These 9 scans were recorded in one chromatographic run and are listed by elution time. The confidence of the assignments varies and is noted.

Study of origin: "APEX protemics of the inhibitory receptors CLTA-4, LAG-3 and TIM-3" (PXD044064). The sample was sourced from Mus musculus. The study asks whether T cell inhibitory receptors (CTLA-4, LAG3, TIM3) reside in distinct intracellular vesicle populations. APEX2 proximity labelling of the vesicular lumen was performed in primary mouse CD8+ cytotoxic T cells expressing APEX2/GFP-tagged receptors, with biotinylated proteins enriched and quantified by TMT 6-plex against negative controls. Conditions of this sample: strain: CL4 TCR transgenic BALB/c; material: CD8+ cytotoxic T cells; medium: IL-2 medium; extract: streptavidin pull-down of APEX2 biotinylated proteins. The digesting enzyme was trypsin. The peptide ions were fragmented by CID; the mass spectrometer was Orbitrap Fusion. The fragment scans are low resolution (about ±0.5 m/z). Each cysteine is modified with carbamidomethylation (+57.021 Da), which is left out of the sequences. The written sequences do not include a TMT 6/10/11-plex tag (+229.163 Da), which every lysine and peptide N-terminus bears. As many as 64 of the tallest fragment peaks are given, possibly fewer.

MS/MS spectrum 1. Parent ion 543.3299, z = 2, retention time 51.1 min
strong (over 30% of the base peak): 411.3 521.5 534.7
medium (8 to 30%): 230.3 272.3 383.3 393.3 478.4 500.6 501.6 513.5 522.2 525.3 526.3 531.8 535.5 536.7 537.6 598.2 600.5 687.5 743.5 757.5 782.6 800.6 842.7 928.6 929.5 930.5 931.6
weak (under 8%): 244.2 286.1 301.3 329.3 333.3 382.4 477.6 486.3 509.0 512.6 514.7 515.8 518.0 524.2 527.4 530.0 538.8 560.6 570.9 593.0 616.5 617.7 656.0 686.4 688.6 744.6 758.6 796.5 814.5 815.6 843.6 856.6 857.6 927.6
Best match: LGAETLPR (90%)
Elemental formula: C45[13C]4H85N12[15N]O14; Calculated mass: 1084.6443 Da; Share of listed intensity explained: 21%; From protein: Cardiotrophin-like cytokine factor 1 (Clcf1, Q9QZM3); Taxon: Mus musculus
What each peak is: 272.3 is y(2) | 382.4 is b(2)-H2O | 486.3 is y(4) | 534.7 is precursor-H2O 2+ | 600.5 is b(4) | 686.4 is y(6) | 743.5 is y(7) | 744.6 is y(7) isotope | 796.5 is b(6)-H2O | 814.5 is b(6)

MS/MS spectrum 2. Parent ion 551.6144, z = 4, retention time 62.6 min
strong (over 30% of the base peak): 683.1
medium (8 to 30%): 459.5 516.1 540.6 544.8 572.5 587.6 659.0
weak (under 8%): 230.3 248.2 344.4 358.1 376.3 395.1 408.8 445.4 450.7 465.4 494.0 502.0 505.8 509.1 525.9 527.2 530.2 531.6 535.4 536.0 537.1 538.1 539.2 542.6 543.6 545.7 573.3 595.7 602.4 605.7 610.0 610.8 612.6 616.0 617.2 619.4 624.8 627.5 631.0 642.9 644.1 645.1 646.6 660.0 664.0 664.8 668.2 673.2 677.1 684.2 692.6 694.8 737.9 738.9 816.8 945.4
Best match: KQTTLPFKPVK (98%)
Elemental formula: C93[13C]16H183N19[15N]4O23; Calculated mass: 2202.4275 Da; Share of listed intensity explained: 23%; From protein: DNA topoisomerase 2-alpha (Top2a, Q01320); Taxon: Mus musculus
What each peak is: 376.3 is y(1) | 459.5 is b(4) 2+ | 516.1 is b(5) 2+ | 544.8 is b(8) 3+ | 572.5 is y(3) | 573.3 is y(3) isotope | 587.6 is y(6) 2+ or b(1) | 644.1 is y(7) 2+

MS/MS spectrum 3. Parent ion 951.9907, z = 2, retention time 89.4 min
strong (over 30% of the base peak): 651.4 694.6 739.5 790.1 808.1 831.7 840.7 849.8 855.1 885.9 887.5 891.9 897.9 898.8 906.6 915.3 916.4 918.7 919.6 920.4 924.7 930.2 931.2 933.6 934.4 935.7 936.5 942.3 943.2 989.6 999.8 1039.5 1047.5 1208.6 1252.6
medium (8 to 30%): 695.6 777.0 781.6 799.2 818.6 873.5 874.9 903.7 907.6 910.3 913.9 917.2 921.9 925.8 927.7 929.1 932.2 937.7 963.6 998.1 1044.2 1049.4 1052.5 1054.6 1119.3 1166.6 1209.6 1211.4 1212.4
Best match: GLETAYCIDSMGK (60%)
What each peak is: 651.4 is y(4) | 1039.5 is y(7) | 1252.6 is b(9)

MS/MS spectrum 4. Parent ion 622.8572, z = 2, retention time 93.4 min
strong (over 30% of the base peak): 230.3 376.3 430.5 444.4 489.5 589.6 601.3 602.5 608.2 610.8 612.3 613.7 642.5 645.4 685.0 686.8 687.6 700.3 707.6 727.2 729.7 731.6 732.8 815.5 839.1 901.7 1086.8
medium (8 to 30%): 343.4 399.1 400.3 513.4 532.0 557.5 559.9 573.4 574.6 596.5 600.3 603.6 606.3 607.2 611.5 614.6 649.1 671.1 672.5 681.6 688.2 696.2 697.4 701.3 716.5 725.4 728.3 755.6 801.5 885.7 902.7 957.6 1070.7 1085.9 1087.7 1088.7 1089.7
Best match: VDELEAALR (70%)
What each peak is: 430.5 is y(4) | 444.4 is b(2) | 573.4 is b(3) | 613.7 is precursor-H2O 2+ | 672.5 is y(6) | 801.5 is y(7) | 815.5 is b(5) | 957.6 is b(7) | 1070.7 is b(8)

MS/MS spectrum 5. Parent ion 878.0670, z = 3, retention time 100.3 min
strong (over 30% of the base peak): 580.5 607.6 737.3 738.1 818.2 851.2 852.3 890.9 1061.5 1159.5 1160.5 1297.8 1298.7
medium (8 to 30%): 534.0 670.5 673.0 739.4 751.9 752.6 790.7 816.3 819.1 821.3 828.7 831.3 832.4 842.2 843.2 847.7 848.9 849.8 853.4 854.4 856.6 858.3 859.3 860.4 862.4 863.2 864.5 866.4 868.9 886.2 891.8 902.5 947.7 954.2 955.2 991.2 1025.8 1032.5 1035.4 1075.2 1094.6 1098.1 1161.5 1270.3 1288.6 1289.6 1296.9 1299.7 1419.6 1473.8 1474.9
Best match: HPEIFVNFMEPCYSSCTER (90%)
Elemental formula: C112[13C]4H171N28[15N]O35S3; Calculated mass: 2631.1759 Da; Share of listed intensity explained: 33%; From protein: Nuclear pore complex protein Nup214 (Nup214, Q80U93); Taxon: Mus musculus
What each peak is: 534.0 is b(7) 2+ | 580.5 is y(9) 2+ | 607.6 is b(8) 2+ | 673.0 is b(9) 2+ | 737.3 is b(10) 2+ | 739.4 is y(6) | 866.4 is b(12) 2+ | 902.5 is y(7) | 947.7 is b(13) 2+ | 991.2 is b(14) 2+ | 1159.5 is y(9) | 1160.5 is y(9) isotope | 1288.6 is y(10) | 1289.6 is y(10) isotope | 1419.6 is y(11) | 1473.8 is b(10) | 1474.9 is b(10) isotope

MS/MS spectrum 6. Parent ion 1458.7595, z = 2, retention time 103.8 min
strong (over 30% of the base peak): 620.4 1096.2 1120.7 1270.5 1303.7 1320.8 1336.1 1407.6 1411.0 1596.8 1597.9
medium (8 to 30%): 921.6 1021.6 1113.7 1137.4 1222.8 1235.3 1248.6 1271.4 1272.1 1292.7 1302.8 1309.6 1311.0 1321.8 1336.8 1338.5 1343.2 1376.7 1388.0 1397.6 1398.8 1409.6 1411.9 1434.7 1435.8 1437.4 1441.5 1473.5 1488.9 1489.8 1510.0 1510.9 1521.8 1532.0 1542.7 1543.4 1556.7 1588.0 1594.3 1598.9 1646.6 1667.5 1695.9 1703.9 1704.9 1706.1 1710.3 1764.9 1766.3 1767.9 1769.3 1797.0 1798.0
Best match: MSGDLSSNVTVSVTSSTISSNVASK (90%)
Elemental formula: C115[13C]8H212N30[15N]2O46S; Calculated mass: 2915.5163 Da; Share of listed intensity explained: 49%; From protein: Keratin, type II cytoskeletal 2 epidermal (KRT2, P35908); Taxon: Homo sapiens
What each peak is: 620.4 is b(4) | 921.6 is y(7) | 1021.6 is b(8) | 1120.7 is b(9) | 1222.8 is y(10) | 1235.3 is y(23) 2+ | 1292.7 is a(11) or y(11)-NH3 | 1302.8 is b(11)-H2O | 1303.7 is b(11)-NH3 | 1309.6 is y(11) | 1320.8 is b(11) | 1321.8 is b(11) isotope | 1407.6 is b(12) | 1411.0 is y(12) | 1411.9 is y(12) isotope | 1488.9 is b(13)-H2O | 1489.8 is b(13)-NH3 | 1510.0 is y(13) | 1510.9 is y(13) isotope | 1596.8 is y(14) | 1597.9 is y(14) isotope | 1695.9 is y(15) | 1764.9 is b(16)-NH3 | 1797.0 is y(16) | 1798.0 is y(16) isotope

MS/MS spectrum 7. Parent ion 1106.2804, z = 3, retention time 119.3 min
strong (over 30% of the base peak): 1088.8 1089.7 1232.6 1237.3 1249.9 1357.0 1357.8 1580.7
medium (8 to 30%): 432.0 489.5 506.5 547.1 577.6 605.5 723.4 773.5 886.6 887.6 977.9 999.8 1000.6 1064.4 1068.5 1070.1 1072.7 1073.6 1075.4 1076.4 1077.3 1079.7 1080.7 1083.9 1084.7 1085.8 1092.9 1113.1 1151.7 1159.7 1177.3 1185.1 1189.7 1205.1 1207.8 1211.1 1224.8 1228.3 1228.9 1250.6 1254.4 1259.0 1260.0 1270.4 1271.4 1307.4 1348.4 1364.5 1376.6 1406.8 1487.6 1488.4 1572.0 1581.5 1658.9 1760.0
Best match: IYVPALIFGQLLTSSNYDDDEKK (99%)
Elemental formula: C144[13C]12H245N30[15N]3O45; Calculated mass: 3315.8211 Da; Share of listed intensity explained: 35%; From protein: DNA topoisomerase 2-alpha (Top2a, Q01320); Taxon: Mus musculus
What each peak is: 432.0 is y(3) 2+ | 506.5 is b(2) | 547.1 is y(5) 2+ | 577.6 is a(3) | 605.5 is b(3) | 723.4 is b(11) 2+ | 773.5 is b(5) | 886.6 is b(6) | 887.6 is b(6) isotope | 977.9 is y(4) | 999.8 is b(7) | 1000.6 is b(7) isotope | 1077.3 is y(15)-H2O 2+ | 1092.9 is y(5) | 1113.1 is b(18) 2+ | 1159.7 is y(16) 2+ | 1189.7 is y(6)-H2O | 1207.8 is y(6) | 1228.3 is b(20) 2+ | 1357.0 is y(20) 2+ | 1572.0 is y(9) | 1658.9 is y(10) | 1760.0 is y(11)

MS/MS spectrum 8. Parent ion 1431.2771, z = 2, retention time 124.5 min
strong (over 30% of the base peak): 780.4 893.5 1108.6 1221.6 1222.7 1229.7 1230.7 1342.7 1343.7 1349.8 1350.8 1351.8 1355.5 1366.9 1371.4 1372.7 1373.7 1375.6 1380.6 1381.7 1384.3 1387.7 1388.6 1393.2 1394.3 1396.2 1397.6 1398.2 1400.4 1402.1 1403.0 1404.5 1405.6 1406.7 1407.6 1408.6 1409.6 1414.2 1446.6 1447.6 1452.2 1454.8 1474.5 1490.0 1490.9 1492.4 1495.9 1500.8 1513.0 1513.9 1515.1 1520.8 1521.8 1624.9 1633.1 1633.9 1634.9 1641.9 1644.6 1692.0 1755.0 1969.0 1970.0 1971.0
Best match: YCVQLSQIQGLIGSVEEQLAQLR (90%)
Elemental formula: C122[13C]4H210N33[15N]O39S; Calculated mass: 2860.5320 Da; Share of listed intensity explained: 20%
What each peak is: 780.4 is b(4) | 893.5 is b(5) | 1108.6 is b(7) | 1221.6 is b(8) | 1222.7 is b(8) isotope | 1229.7 is y(11) | 1342.7 is y(12) | 1349.8 is b(9) | 1406.7 is b(10) | 1407.6 is b(10) isotope | 1513.0 is y(14) | 1633.1 is b(12) | 1969.0 is y(18)

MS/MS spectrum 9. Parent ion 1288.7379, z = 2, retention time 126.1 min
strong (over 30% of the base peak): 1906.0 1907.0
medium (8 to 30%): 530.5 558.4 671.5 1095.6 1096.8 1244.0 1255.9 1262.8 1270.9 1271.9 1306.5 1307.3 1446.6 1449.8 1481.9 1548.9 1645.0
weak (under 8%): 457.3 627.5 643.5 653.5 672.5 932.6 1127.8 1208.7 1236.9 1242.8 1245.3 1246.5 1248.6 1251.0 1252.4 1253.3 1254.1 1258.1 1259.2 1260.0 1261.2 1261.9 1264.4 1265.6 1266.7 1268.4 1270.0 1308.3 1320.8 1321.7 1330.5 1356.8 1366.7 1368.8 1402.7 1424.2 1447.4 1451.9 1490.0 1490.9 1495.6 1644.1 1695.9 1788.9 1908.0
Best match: LNTIPLFVQLLYSSVENIQR (99%)
Elemental formula: C116[13C]4H195N28[15N]O33; Calculated mass: 2575.4577 Da; Share of listed intensity explained: 51%; From protein: Junction plakoglobin (Jup, Q02257); Taxon: Mus musculus
What each peak is: 457.3 is b(2) | 530.5 is a(3) or y(4) | 558.4 is b(3) | 643.5 is a(4) | 653.5 is b(4)-H2O | 671.5 is b(4) | 672.5 is b(4) isotope | 932.6 is y(8) | 1095.6 is y(9) | 1127.8 is b(8) | 1208.7 is y(10) | 1255.9 is b(9) | 1321.7 is y(11) | 1368.8 is b(10) | 1449.8 is y(12) | 1481.9 is b(11) | 1548.9 is y(13) | 1645.0 is b(12) | 1695.9 is y(14) | 1906.0 is y(16) | 1907.0 is y(16) isotope